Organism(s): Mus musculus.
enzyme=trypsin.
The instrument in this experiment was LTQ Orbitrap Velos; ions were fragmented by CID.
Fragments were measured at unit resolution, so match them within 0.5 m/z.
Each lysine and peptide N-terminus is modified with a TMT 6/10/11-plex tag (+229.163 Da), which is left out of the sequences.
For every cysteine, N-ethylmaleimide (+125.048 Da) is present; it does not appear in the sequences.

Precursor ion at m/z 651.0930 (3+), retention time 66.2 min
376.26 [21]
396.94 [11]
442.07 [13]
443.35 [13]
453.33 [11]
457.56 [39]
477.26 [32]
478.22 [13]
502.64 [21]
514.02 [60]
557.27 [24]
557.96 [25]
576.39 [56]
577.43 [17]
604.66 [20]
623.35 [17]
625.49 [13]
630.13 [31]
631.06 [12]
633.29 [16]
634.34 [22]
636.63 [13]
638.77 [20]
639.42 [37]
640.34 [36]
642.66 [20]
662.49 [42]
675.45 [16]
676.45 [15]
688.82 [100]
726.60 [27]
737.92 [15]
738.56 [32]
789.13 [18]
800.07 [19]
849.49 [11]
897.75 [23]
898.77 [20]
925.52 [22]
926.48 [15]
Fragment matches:
ion	m/z
y1	376.26
y2	477.26
y3	576.39
y4	675.45
y6	925.52
y9++	633.29
b4++	457.56
b5++	514.02
b6++	557.27
b8++	688.82
b9++	737.92
y2 13C	478.22
y3 13C	577.43
y6 13C	926.48
Shortlist:
#1 VKNLISYVVTK	almost certain, 99%
Modified residues: only the fixed ones; Intensity explained: 45%; Bonds covered: 8 of 10; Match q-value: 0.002; Protein match: LETM1 domain-containing protein 1 (Letmd1, Q924L1); Position in protein: 53-63; Specificity: one end was not made by the enzyme